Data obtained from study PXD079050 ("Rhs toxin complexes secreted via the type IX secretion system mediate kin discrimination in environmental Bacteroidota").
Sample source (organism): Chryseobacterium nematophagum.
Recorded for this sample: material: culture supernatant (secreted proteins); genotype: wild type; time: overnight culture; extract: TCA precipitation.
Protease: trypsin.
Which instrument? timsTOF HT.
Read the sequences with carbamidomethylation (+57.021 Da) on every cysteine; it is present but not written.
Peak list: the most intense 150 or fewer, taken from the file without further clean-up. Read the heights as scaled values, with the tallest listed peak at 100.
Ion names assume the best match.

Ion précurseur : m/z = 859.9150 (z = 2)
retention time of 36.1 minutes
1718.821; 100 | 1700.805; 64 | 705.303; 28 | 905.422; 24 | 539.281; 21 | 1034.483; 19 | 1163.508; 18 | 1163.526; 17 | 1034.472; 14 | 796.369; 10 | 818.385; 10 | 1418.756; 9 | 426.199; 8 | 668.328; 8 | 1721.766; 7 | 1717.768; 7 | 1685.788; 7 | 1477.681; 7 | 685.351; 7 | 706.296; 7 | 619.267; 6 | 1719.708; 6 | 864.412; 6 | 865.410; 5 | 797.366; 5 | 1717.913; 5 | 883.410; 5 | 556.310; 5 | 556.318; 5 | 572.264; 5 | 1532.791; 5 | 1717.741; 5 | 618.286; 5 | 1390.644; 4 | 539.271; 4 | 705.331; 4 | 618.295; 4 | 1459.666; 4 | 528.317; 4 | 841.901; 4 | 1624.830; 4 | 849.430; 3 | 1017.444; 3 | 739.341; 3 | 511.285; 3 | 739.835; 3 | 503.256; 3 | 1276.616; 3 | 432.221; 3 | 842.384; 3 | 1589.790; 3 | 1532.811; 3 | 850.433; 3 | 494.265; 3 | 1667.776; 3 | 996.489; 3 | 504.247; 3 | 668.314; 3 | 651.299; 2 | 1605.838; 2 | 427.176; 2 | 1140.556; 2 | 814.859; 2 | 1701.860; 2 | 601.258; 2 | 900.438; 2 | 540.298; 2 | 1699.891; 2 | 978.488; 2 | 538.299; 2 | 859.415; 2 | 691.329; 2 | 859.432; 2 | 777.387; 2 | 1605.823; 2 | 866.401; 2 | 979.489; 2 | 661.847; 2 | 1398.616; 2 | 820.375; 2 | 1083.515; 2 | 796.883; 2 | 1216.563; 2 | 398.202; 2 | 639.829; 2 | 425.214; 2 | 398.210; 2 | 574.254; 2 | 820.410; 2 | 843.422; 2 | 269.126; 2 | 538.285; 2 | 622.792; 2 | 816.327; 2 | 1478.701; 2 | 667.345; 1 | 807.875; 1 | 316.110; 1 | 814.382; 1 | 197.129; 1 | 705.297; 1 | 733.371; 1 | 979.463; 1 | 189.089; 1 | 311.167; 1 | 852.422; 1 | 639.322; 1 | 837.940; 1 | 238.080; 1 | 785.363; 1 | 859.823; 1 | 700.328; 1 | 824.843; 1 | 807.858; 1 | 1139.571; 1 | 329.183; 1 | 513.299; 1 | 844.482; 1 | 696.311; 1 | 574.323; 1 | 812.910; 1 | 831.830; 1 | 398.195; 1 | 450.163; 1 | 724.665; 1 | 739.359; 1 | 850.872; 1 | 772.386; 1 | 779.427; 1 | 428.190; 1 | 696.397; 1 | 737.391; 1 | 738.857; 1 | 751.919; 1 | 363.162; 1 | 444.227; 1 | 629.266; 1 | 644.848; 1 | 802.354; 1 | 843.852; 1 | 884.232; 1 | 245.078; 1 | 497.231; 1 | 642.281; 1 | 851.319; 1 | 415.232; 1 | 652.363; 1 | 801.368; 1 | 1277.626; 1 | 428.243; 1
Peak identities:
precursor: 1718.821
y6: 705.303
y8: 905.422
b5-NH3: 539.281
y10: 1163.526
y9: 1034.472
b7-H2O: 796.369
y7: 818.385
b4-NH3: 426.199
b6-NH3: 668.328
y13: 1477.681
b6: 685.351
b7-H2O M+1: 797.366
b8-H2O: 883.410
b5: 556.310
y5: 618.286
y12: 1390.644
y13-H2O: 1459.666
a5: 528.317
y9-NH3: 1017.444
y13++: 739.341
y4: 503.256
y11: 1276.616
y3: 432.221
b9-H2O: 996.489
y5-NH3: 601.258
b5-H2O: 538.299
b13-H2O: 1398.616
b10-H2O: 1083.515
b11: 1216.563
b4-H2O: 425.214
b6-H2O: 667.345
b7: 814.382
b3-H2O: 311.167
b3: 329.183
y7-NH3: 801.368
y11 M+1: 1277.626
Peptide matches:
1. QISNLQ[+0.9840]Q[+0.9840]SISDAEQR, near certain, 99%
Modifications: deamidation on Q6 and deamidation on Q7
Molecular formula: C69H115N21O30
Error: +2.1 ppm
Matched intensity: 48%
Bond coverage: 11 of 14
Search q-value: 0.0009
From protein: Keratin, type II cytoskeletal 1 (KRT1, P04264)
Species: Homo sapiens
Neutral mass: 1717.815 Da
Stretches of unproven order: Q1-I2, E13-R15